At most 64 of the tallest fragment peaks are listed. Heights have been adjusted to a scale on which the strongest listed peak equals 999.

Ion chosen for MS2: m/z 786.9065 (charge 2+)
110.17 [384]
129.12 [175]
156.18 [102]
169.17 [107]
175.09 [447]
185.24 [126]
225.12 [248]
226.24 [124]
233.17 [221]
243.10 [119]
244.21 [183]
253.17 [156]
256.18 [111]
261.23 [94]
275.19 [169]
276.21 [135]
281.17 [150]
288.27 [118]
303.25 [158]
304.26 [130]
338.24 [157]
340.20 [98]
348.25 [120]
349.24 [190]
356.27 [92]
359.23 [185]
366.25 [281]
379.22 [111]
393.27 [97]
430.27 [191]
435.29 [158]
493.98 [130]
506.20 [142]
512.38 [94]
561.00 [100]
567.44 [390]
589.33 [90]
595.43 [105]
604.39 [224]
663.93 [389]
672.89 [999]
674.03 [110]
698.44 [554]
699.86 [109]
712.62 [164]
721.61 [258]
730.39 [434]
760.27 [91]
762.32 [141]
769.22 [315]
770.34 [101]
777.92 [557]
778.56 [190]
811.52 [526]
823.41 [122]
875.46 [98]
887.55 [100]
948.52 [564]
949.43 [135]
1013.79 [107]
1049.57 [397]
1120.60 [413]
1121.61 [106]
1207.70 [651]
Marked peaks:
| m/z | ion |
|---|---|
| 175.09 | y1 +R |
| 288.27 | y2 +L |
| 359.23 | y3 +A |
| 430.27 | y4 +A |
| 567.44 | y5 +H |
| 698.44 | y6 +M |
| 811.52 | y7 +L |
| 948.52 | y8 +H |
| 1049.57 | y9 +T |
| 1120.60 | y10 +A |
| 561.00 | y10++ |
| 1207.70 | y11 +S |
| 604.39 | y11++ |
| 672.89 | y12++ +H |
| 730.39 | y13++ +N[+0.9840] |
| 366.25 | b3 +LN[+0.9840]H |
| 762.32 | b7 |
| 875.46 | b8 +L |
| 699.86 | b13++ |
| 348.25 | b3-H2O |
| 349.24 | b3-NH3 |
| 435.29 | b4-H2O |
| 506.20 | b5-H2O |
| 338.24 | a3 |
| 777.92 | precursor-H2O++ |
| 110.17 | immonium H |
| 949.43 | y8 isotope |
| 1121.61 | y10 isotope |
Best candidate: LN[+0.9840]HSATHLMHAALR (0.98)
PTMs: deamidation on N2
Precursor error: -0.4 ppm
Matched intensity: 62%
Stretches of unproven order: none

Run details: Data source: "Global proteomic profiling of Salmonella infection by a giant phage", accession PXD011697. The sample: organism: Salmonella enterica serovar Typhimurium; material: cells; medium: M9CA medium with glucose. The peptides come from proteins digested with trypsin. Analysis was carried out on Orbitrap Fusion Lumos. Expect fragment mass errors of up to 0.5 m/z.